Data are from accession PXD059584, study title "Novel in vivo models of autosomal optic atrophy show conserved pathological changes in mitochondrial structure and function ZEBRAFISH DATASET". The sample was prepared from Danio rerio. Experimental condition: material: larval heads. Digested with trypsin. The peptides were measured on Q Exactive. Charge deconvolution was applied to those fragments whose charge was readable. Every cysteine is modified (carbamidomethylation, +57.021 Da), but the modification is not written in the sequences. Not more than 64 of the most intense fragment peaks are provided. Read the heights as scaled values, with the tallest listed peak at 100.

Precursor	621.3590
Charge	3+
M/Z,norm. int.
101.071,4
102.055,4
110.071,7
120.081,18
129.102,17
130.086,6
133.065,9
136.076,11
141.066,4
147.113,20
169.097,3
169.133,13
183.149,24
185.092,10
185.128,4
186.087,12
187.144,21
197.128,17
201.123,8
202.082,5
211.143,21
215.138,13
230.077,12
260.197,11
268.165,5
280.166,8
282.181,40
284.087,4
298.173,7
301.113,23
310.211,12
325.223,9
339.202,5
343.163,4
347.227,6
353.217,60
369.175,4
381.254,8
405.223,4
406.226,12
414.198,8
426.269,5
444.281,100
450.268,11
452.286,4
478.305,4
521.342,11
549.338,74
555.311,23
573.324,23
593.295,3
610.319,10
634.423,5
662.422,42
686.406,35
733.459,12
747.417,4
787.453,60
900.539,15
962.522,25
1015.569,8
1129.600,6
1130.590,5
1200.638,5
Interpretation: PLAAPVIANDLTIEPSLK - 99%
Chemical formula: C85H144N20O26
Calculated mass: 1861.0561 Da
Explained intensity: 89%
Bond coverage: 16 of 17
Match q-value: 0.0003
Protein: Titin isoform X1 (ttn.1, A0AC58GHJ4)
Precursor neutral mass: 1861.055 Da
Order not shown by the fragments: P1-L2
Marked peaks: 147.113 -> y1 +K, 260.197 -> y2 +L, 347.227 -> y3 +S, 444.281 -> y4 +P, 573.324 -> y5 +E, 686.406 -> y6 +I, 787.453 -> y7 +T, 900.539 -> y8 +L, 1015.569 -> y9 +D, 1129.600 -> y10 +N, 1200.638 -> y11 +A, 211.143 -> b2 +PL, 282.181 -> b3 +A, 353.217 -> b4 +A, 450.268 -> b5 +P, 549.338 -> b6 +V, 662.422 -> b7 +I, 733.459 -> b8 +A, 962.522 -> b10 +ND, 129.102 -> y1-H2O, 130.086 -> y1-NH3, 426.269 -> y4-H2O, 555.311 -> y5-H2O, 183.149 -> a2, 325.223 -> a4, 521.342 -> a6, 634.423 -> a7, 169.097 -> internal AP, 169.133 -> internal PV-CO, 185.092 -> internal PS, 185.128 -> internal LA, 186.087 -> internal AN, 187.144 -> internal LT-CO, 197.128 -> internal PV, 201.123 -> internal SL, 202.082 -> internal ND-CO, 215.138 -> internal LT, 230.077 -> internal ND, 268.165 -> internal APV, 280.166 -> internal PSL-H2O, 298.173 -> internal PSL, 301.113 -> internal AND, 310.211 -> internal PVI, 339.202 -> internal AAPV, 343.163 -> internal NDL, 414.198 -> internal IAND, 610.319 -> internal PVIAND, 102.055 -> immonium E